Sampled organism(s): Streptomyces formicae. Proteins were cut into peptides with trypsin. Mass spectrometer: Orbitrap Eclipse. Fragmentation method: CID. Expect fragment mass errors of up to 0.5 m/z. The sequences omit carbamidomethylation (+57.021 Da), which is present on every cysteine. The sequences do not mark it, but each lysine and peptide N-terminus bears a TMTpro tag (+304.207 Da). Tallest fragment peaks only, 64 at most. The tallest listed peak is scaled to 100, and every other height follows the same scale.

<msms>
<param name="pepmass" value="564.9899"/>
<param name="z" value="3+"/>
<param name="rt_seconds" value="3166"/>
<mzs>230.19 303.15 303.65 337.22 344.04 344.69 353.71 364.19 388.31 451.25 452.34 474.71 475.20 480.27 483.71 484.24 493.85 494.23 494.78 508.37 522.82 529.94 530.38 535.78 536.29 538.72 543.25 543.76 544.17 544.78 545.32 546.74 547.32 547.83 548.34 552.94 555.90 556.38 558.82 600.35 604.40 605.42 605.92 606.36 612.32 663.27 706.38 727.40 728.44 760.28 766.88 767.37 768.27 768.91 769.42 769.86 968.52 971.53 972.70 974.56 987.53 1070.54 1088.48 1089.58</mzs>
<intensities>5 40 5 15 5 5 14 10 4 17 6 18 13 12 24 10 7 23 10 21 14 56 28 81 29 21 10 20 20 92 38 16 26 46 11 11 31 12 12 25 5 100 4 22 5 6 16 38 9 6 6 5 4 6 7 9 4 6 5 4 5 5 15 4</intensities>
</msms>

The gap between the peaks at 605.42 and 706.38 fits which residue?
The spacing comes out at 100.96. That corresponds to threonine (T), residue mass 101.05.

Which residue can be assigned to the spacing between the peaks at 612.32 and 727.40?
The peaks are 115.08 apart, matching aspartate (D) with residue mass 115.03.

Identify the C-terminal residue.
Lysine (K).

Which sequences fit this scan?
1. HGIDPYTPGK | 99%

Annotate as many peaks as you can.
451.25 y1+, 508.37 y2+, 605.42 y3+, 303.15 y3++, 706.38 y4+, 353.71 y4++, 483.71 y6++, 612.32 b3+, 727.40 b4+, 364.19 b4++, 987.53 b6+, 494.23 b6++, 1088.48 b7+, 544.78 b7++, 1070.54 b7-H2O+, 535.78 b7-H2O++, 452.34 y1+ isotope, 728.44 b4+ isotope, 1089.58 b7+ isotope